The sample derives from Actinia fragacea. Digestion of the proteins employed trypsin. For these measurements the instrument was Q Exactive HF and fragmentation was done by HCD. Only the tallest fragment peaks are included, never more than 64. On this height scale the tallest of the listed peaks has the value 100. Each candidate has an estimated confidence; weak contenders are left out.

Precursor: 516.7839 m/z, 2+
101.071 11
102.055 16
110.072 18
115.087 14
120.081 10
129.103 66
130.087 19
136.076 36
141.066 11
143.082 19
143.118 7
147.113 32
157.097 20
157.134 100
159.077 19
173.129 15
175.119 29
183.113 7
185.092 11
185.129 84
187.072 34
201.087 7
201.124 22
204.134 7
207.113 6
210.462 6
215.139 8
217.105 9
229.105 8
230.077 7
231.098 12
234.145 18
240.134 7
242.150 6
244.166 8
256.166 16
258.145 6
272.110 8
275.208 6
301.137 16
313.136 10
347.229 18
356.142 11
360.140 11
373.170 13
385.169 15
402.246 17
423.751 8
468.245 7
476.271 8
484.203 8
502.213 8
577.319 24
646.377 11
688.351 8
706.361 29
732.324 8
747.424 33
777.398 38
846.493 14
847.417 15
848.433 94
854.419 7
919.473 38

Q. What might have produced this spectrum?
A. GEVTEELKK, probability 0.99

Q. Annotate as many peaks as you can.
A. y1 at 147.113; y2 at 275.208; y5 at 646.377; y6 at 747.424; y7 at 846.493; y7(2+) at 423.751; b2 at 187.072; y1-H2O at 129.103; y1-NH3 at 130.087; a2 at 159.077; a3 at 258.145; Imm-E at 102.055

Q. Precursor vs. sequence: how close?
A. m/z calculated: 516.7822. Resulting error: +3.2 ppm.